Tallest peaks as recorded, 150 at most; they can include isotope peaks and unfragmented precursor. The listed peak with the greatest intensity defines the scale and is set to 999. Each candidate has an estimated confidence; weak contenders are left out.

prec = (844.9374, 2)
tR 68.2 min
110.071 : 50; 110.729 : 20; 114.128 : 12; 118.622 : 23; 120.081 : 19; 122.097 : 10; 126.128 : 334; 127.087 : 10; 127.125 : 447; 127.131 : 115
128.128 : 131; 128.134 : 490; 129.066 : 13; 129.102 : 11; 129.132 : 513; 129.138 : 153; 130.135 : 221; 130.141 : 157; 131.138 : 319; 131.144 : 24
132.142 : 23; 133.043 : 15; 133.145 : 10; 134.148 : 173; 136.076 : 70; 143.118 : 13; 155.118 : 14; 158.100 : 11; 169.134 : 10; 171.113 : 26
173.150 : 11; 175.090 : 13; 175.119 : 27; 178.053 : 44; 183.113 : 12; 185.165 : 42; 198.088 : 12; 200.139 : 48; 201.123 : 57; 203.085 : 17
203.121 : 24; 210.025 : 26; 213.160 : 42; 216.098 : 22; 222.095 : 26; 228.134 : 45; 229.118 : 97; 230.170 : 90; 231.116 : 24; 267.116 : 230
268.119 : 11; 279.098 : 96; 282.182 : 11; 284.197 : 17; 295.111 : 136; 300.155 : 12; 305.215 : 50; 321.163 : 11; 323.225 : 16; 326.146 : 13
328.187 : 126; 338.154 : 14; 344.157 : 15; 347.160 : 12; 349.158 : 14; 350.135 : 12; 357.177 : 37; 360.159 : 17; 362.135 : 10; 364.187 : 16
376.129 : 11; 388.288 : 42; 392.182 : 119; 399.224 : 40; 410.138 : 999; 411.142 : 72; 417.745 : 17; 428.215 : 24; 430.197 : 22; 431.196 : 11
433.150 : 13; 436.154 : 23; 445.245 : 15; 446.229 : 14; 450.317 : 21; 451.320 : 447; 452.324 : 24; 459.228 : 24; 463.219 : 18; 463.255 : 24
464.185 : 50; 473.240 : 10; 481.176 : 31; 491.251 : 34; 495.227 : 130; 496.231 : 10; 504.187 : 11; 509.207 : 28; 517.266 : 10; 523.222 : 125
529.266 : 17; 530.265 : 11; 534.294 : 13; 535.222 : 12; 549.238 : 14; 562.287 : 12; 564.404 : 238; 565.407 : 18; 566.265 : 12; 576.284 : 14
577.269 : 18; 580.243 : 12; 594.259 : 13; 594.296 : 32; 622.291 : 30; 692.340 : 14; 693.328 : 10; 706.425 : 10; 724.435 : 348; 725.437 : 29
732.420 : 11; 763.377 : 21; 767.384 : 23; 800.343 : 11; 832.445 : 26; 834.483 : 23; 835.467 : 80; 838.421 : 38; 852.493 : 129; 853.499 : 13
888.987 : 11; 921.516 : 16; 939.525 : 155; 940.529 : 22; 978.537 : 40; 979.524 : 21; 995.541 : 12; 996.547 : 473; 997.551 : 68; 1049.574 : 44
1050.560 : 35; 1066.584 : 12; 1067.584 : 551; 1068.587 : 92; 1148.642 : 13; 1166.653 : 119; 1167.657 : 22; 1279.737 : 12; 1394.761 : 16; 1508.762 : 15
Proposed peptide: MYDLVAGSQC[Carbamidomethyl]LK[TMTpro]
Estimated probability: 99%
Lower-ranked matches: nothing close
Molecular formula: C67[13C]7H122N16[15N]2O22S2 | Share of listed intensity explained: 86% | Cleavages seen: 10 of 11 | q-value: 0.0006 | Measured neutral mass: 1687.860 Da | Order taken from the database: M1-Y2
Fragment matches:
| m/z | ion |
|---|---|
| 126.128 | reporter |
| 127.125 | reporter |
| 127.131 | reporter |
| 128.128 | reporter |
| 128.134 | reporter |
| 129.066 | internal AG |
| 129.132 | reporter |
| 129.138 | reporter |
| 130.135 | reporter |
| 130.141 | reporter |
| 131.138 | reporter |
| 131.144 | reporter |
| 132.142 | reporter |
| 133.043 | imm C(cam) |
| 133.145 | reporter |
| 134.148 | reporter |
| 136.076 | imm Y |
| 143.118 | internal VA-CO |
| 171.113 | internal VA |
| 185.165 | internal LV-CO |
| 198.088 | internal SQ-H2O |
| 201.123 | internal DL-CO |
| 213.160 | internal LV |
| 216.098 | internal SQ |
| 228.134 | internal VAG |
| 229.118 | internal DL |
| 267.116 | a2 |
| 268.119 | a2 M+1 |
| 279.098 | internal YD |
| 284.197 | internal LVA |
| 295.111 | b2 |
| 305.215 | tag ion |
| 328.187 | internal DLV |
| 344.157 | internal AGSQ |
| 376.129 | internal SQC[Carbamidomethyl] |
| 392.182 | internal YDL |
| 399.224 | internal DLVA |
| 410.138 | b3 |
| 411.142 | b3 M+1 |
| 433.150 | internal GSQC[Carbamidomethyl] |
| 451.320 | y1 |
| 452.324 | y1 M+1 |
| 491.251 | internal YDLV |
| 495.227 | a4 |
| 496.231 | a4 M+1 |
| 523.222 | b4 |
| 534.294 | y7 2+ |
| 564.404 | y2 |
| 565.407 | y2 M+1 |
| 594.296 | a5 |
| 622.291 | b5 |
| 693.328 | b6 |
| 706.425 | y3-H2O |
| 724.435 | y3 |
| 725.437 | y3 M+1 |
| 834.483 | y4-H2O |
| 835.467 | y4-NH3 |
| 852.493 | y4 |
| 853.499 | y4 M+1 |
| 921.516 | y5-H2O |
| 939.525 | y5 |
| 940.529 | y5 M+1 |
| 978.537 | y6-H2O |
| 979.524 | y6-NH3 |
| 996.547 | y6 |
| 997.551 | y6 M+1 |
| 1049.574 | y7-H2O |
| 1050.560 | y7-NH3 |
| 1067.584 | y7 |
| 1068.587 | y7 M+1 |
| 1148.642 | y8-H2O |
| 1166.653 | y8 |
| 1167.657 | y8 M+1 |
| 1279.737 | y9 |
| 1394.761 | y10 |

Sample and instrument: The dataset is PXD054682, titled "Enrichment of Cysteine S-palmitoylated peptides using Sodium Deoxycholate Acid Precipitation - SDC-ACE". Species in the dataset: Acyrthosiphon pisum and Mus musculus. Conditions of this sample: material: tissue membrane protein fraction (pooled TMT mix of six tissues); tmt channels: kidney, heart, brain, liver, brown adipose tissue, white adipose tissue (2 replicates each), tissue mixture; extract: SDC-ACE enriched de-palmitoylated peptides; method: TMTpro labelling, high pH RP fractionation, Orbitrap Exploris 480, HCD; fraction: high pH fraction 04. The protease here was trypsin. Note that fragmentation was by HCD.